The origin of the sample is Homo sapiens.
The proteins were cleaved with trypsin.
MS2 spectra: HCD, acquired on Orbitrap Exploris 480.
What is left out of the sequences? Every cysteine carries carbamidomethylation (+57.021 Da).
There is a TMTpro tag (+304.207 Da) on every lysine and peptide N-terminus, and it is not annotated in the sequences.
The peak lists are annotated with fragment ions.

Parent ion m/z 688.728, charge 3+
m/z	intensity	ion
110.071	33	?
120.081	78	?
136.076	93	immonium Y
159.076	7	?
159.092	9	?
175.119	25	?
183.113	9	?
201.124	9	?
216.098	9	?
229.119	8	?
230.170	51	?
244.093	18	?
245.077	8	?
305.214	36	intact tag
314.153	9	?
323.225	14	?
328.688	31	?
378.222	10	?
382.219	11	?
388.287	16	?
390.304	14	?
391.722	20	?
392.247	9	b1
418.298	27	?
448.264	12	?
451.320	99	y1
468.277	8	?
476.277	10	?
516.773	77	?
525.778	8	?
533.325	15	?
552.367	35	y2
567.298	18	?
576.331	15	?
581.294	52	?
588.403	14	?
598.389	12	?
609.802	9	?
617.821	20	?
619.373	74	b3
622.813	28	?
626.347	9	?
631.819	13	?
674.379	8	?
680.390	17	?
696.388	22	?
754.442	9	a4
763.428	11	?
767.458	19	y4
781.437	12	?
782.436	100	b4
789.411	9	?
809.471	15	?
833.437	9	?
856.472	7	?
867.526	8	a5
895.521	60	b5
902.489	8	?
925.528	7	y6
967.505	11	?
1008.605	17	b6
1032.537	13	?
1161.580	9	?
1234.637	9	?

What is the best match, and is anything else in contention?
SLNYLLMSASQTK
Chance of being right: 99%

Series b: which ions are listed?
b1, b3, b4, b5 and b6.